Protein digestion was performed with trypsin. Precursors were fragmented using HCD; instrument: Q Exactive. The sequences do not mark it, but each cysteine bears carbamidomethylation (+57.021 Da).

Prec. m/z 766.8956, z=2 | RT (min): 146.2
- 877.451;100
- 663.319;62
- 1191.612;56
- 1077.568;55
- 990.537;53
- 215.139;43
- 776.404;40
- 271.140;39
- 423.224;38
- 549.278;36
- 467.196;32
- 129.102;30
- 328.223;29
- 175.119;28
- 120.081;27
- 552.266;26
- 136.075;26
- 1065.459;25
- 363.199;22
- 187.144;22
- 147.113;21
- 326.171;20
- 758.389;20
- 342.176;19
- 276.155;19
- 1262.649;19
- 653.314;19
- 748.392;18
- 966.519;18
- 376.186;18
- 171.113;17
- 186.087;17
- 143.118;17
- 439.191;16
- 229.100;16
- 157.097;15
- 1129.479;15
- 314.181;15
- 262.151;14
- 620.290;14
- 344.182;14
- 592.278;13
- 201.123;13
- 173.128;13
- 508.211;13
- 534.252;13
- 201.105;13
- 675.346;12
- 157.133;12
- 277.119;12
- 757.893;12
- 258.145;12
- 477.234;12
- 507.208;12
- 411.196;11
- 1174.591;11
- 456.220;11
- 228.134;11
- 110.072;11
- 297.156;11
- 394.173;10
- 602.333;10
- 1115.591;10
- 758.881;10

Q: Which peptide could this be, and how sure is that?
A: {"VGNANSLTINWTSR": "99%"}

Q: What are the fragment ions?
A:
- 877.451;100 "y7"
- 663.319;62 "y5"
- 1191.612;56 "y10"
- 1077.568;55 "y9"
- 990.537;53 "y8"
- 215.139;43 "internal LT"
- 776.404;40 "y6"
- 271.140;39 "b3"
- 423.224;38 "?"
- 549.278;36 "y4"
- 467.196;32 "?"
- 129.102;30 "a2"
- 328.223;29 "internal LTI"
- 175.119;28 "y1"
- 120.081;27 "?"
- 552.266;26 "?"
- 136.075;26 "?"
- 1065.459;25 "?"
- 363.199;22 "y3"
- 187.144;22 "internal LT-28"
- 147.113;21 "?"
- 326.171;20 "?"
- 758.389;20 "prec-18^2+ iso1"
- 342.176;19 "b4"
- 276.155;19 "?"
- 1262.649;19 "y11"
- 653.314;19 "?"
- 748.392;18 "?"
- 966.519;18 "?"
- 376.186;18 "?"
- 171.113;17 "?"
- 186.087;17 "internal NA"
- 143.118;17 "?"
- 439.191;16 "b5-17"
- 229.100;16 "?"
- 157.097;15 "b2"
- 1129.479;15 "?"
- 314.181;15 "a4"
- 262.151;14 "y2"
- 620.290;14 "?"
- 344.182;14 "?"
- 592.278;13 "?"
- 201.123;13 "internal SL"
- 173.128;13 "internal SL-28"
- 508.211;13 "?"
- 534.252;13 "?"
- 201.105;13 "?"
- 675.346;12 "?"
- 157.133;12 "?"
- 277.119;12 "?"
- 757.893;12 "prec-18^2+"
- 258.145;12 "?"
- 477.234;12 "?"
- 507.208;12 "?"
- 411.196;11 "?"
- 1174.591;11 "y10-17"
- 456.220;11 "b5"
- 228.134;11 "internal IN"
- 110.072;11 "?"
- 297.156;11 "?"
- 394.173;10 "?"
- 602.333;10 "?"
- 1115.591;10 "?"
- 758.881;10 "?"

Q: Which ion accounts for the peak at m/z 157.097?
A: m/z 157.097 is identified as b2, representing the first 2 residues (VG), charge 1+.

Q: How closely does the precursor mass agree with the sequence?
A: That is an error of +1.5 ppm, since the calculated m/z is 766.8944.

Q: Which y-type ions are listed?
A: y1, y2, y3, y4, y5, y6, y7, y8, y9, y10 and y11.